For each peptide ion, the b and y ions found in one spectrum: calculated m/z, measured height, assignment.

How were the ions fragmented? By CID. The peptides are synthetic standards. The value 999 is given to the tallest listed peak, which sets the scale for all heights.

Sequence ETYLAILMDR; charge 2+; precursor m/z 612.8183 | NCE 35
[231.098]=20 b2
[290.146]=110 y2
[394.161]=40 b3
[421.186]=470 y3
[497.773]=50 y8^2+
[507.245]=70 b4
[534.270]=999 y4
[578.282]=130 b5
[647.354]=500 y5
[691.366]=140 b6
[718.392]=400 y6
[804.450]=140 b7
[831.476]=90 y7
[935.491]=50 b8
[994.539]=110 y8
[1050.518]=20 b9

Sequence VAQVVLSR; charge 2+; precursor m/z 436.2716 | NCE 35
[171.113]=190 b2
[175.119]=100 y1
[237.655]=20 y4^2+
[262.151]=500 y2
[299.171]=450 b3
[351.219]=999 y6^2+
[375.235]=589 y3
[386.737]=100 y7^2+
[398.240]=430 b4
[474.303]=859 y4
[497.308]=340 b5
[573.372]=839 y5
[610.392]=290 b6
[697.424]=60 b7
[701.430]=460 y6
[772.468]=80 y7

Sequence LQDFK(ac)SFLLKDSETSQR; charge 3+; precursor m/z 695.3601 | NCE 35
[242.150]=100 b2
[357.177]=40 b3
[390.210]=10 y3
[475.731]=80 y8^2+
[491.257]=50 y4
[504.245]=10 b4
[532.273]=40 y9^2+
[588.815]=40 y10^2+
[620.300]=30 y5
[662.349]=40 y11^2+
[674.351]=30 b5
[705.865]=50 y12^2+
[707.332]=50 y6
[732.890]=10 b12^2+
[790.918]=100 y13^2+
[797.412]=20 b13^2+
[822.359]=80 y7
[864.452]=270 y14^2+
[921.965]=999 y15^2+
[950.454]=20 y8
[985.995]=100 y16^2+
[1021.535]=20 b8
[1063.538]=20 y9
[1134.619]=20 b9

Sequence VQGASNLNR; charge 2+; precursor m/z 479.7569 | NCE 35
[175.119]=20 y1
[228.134]=230 b2
[285.156]=60 b3
[289.162]=50 y2
[356.193]=70 b4
[402.246]=90 y3
[430.223]=110 y8^2+
[443.225]=50 b5
[516.289]=40 y4
[603.321]=140 y5
[670.352]=10 b7
[674.358]=50 y6
[731.379]=999 y7
[784.395]=30 b8

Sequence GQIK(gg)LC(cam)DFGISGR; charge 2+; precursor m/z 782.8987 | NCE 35
[232.140]=30 y2
[299.171]=70 b3
[319.172]=370 y3
[432.257]=70 y4
[456.206]=10 y8^2+
[489.278]=370 y5
[512.748]=40 y9^2+
[541.309]=190 b4
[567.274]=10 b9^2+
[633.817]=559 y10^2+
[636.346]=609 y6
[654.393]=290 b5
[667.332]=120 b11^2+
[690.359]=609 y11^2+
[695.843]=10 b12^2+
[751.373]=400 y7
[754.388]=140 y12^2+
[814.424]=230 b6
[911.404]=939 y8
[929.451]=270 b7
[1024.488]=999 y9
[1076.519]=160 b8
[1133.541]=50 b9
[1246.625]=310 b10
[1266.626]=240 y10
[1333.657]=80 b11
[1379.710]=70 y11
[1390.678]=20 b12

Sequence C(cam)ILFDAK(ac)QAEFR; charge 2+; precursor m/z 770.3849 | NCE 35
[274.122]=270 b2
[322.187]=330 y2
[387.206]=400 b3
[451.230]=360 y3
[503.751]=20 y8^2+
[522.267]=420 y4
[534.274]=160 b4
[577.285]=30 y9^2+
[633.828]=270 y10^2+
[649.301]=190 b5
[650.326]=500 y5
[683.329]=10 b11^2+
[690.370]=20 y11^2+
[720.339]=150 b6
[820.431]=360 y6
[890.444]=270 b7
[891.468]=440 y7
[1006.495]=989 y8
[1018.503]=230 b8
[1089.540]=320 b9
[1153.564]=999 y9
[1218.582]=290 b10
[1266.648]=719 y10
[1365.651]=160 b11

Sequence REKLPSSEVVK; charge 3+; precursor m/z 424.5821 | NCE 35
[147.113]=100 y1
[246.181]=30 y2
[264.169]=220 b4^2+
[286.151]=40 b2
[312.695]=90 b5^2+
[345.250]=50 y3
[356.211]=60 b6^2+
[373.208]=999 y7^2+
[414.246]=240 b3
[464.248]=60 b8^2+
[474.292]=20 y4
[513.783]=420 b9^2+
[527.330]=450 b4
[561.324]=100 y5
[563.317]=300 b10^2+
[648.356]=180 y6
[745.409]=260 y7